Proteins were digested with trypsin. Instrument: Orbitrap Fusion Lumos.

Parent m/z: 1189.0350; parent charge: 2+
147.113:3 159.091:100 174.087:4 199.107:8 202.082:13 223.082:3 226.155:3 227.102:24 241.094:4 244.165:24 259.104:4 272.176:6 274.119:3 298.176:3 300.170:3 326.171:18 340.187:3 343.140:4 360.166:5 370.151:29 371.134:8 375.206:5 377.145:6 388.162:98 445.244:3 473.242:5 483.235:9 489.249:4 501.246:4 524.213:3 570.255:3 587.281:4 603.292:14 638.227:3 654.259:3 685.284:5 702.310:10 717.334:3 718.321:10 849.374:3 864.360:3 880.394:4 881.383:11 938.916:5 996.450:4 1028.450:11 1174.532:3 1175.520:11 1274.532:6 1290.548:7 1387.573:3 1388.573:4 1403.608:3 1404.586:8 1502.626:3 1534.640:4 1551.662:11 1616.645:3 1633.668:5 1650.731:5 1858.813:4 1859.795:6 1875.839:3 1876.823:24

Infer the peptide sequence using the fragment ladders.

For precursor m/z 1189.0350 and charge 2+: neutral mass 2376.055 Da.

The y series is read from the C-terminus and starts from water plus a proton (19.018):
y1 147.113: +128.095 = K
y2 244.165: +97.052 = P
y3 375.206: +131.041 = M
y4 489.249: +114.043 = N
y5 603.292: +114.043 = N
y6 718.321: +115.029 = tentatively D
y7 881.383: +163.062 = Y
y8 1028.450: +147.067 = F
y9 1175.520: +147.070 = F
y10 1290.548: +115.028 = D
y11 1404.586: +114.038 = N
y12 1551.662: +147.076 = F
y13 1650.731: +99.069 = V
y15 1876.823: +226.092 = possibly E + P
MH+ minus the last y ion: 500.24 = a gap, not read here

b series, read from the N-terminus, starting from a proton (1.007):
b2 202.082: +201.075 = possibly N + S
b3 388.162: +186.080 = W
b4 501.246: +113.084 = L/I

Reading, N- to C-terminus: (201.075 Da)WL(226.092 Da)VFNDFFY(115.029 Da)NNMPK (unresolved stretches are given as masses). Any L could be I.

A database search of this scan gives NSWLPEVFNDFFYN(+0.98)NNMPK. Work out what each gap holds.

NS weighs 201.075, for the gap of 201.075.
PE weighs 226.095, for the gap of 226.092.
N(+0.98) weighs 115.027, for the gap of 115.029.
Peptide mass: 2376.052 Da (calculated).

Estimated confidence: 95%
Interpreted peaks:
ion	m/z
y1	147.113
y2	244.165
y3	375.206
y4	489.249
y5	603.292
y6	718.321
y7	881.383
y8	1028.450
y9	1175.520
y10	1290.548
y11	1404.586
y12	1551.662
y13	1650.731
y15	1876.823
y15^2	938.916
b2	202.082
b3	388.162
b4	501.246
y2-18	226.155
y7-17	864.360
y11-17	1387.573
y12-17	1534.640
y15-18	1858.813
y15-17	1859.795
b3-18	370.151
b3-17	371.134
b4-18	483.235
a2	174.087
a3	360.166
PE-28 internal	199.107
PE internal	227.102
WL-28 internal	272.176
SW internal	274.119
WL internal	300.170
PEV internal	326.171
LPE internal	340.187
FND internal	377.145
PEVF internal	473.242
FNDF internal	524.213
PEVFN internal	587.281
PEVFND internal	702.310
immonium W	159.091
y11-17+i	1388.573